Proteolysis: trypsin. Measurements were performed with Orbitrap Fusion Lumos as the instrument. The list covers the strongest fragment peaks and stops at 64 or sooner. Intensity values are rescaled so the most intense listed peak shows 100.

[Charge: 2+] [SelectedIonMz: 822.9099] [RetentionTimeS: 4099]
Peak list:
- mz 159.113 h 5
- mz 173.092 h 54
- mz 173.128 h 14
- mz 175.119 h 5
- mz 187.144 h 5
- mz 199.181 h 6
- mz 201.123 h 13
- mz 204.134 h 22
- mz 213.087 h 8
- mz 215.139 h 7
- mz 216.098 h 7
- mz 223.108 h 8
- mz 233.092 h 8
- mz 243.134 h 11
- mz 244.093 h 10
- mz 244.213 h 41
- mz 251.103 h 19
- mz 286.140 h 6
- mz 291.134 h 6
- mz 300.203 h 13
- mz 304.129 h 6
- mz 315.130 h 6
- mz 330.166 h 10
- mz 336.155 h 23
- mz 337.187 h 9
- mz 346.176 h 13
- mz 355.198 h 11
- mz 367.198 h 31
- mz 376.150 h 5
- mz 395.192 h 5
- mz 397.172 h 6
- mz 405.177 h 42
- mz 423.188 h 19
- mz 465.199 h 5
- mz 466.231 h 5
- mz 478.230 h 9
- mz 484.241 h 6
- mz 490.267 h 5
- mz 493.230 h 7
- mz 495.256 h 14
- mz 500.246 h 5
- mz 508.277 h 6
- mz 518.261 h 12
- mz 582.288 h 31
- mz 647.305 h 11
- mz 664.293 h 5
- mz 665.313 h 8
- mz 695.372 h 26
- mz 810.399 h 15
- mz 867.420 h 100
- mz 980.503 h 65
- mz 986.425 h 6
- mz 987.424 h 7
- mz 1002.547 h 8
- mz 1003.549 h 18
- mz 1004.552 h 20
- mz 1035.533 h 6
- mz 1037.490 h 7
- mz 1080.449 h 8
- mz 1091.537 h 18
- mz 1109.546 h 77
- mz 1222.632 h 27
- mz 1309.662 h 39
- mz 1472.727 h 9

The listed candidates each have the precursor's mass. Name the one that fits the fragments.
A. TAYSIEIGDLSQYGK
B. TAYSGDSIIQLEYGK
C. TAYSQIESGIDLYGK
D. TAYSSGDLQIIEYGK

A, i.e. TAYSIEIGDLSQYGK.

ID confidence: 99%
Labelled peaks: y8 867.42, y10 1109.55, y9 980.50, b2 173.09, b4-H2O 405.18, y12 1309.66, y3 367.20, y5 582.29, y11 1222.63, y6 695.37, b3 336.16, y2 204.13, internal-YS 251.10, b4 423.19, y10-H2O 1091.54, y7 810.40, y4 495.26, internal-SI-CO 173.13, internal-SI 201.12, b5-H2O 518.26, b6-H2O 647.31, internal-IE 243.13, internal-SIE 330.17, y13 1472.73, y4-NH3 478.23, b6 665.31, internal-YS-H2O 233.09, internal-YS-CO 223.11, internal-YSIE 493.23, internal-IE-CO 215.14, internal-SQ 216.10, internal-IGD 286.14, a4 395.19